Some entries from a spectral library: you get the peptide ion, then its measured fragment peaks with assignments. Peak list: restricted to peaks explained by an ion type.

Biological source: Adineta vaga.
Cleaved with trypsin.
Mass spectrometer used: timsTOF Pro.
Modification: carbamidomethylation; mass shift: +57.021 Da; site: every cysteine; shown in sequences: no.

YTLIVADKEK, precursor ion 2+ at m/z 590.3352
237.12   0.08 (a(2)), 265.12   0.11 (b(2)), 326.24   0.04 (internal LIV), 360.19   0.27 (b(3)-H2O), 378.21   0.05 (b(3)), 404.25   0.05 (y(3)), 414.23   0.08 (internal VADK), 444.21   0.12 (internal ADKE), 491.29   0.04 (b(4)), 519.28   0.11 (y(4)),
572.30   0.07 (y(5)-H2O), 581.33   0.05 (precursor-H2O++), 671.37   0.08 (y(6)-H2O), 689.38   1.00 (y(6)), 802.47   0.77 (y(7)), 897.54   0.06 (y(8)-H2O), 915.55   0.59 (y(8)), 1016.60   0.14 (y(9))
Estimated confidence: very high

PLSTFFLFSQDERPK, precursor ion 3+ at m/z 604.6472
399.22   0.21 (b(4)), 483.22   0.15 (internal STFF), 528.27   0.19 (b(5)-H2O), 529.31   0.37 (y(4)), 546.29   0.28 (b(5)), 551.29   0.17 (y(9)-H2O++), 644.34   0.50 (y(5)), 665.37   0.23 (a(6)), 675.35   0.15 (b(6)-H2O), 693.36   0.38 (b(6)),
707.37   0.22 (y(11)++), 772.39   0.39 (y(6)), 859.43   1.00 (y(7)), 1006.50   0.52 (y(8))
Estimated confidence: very high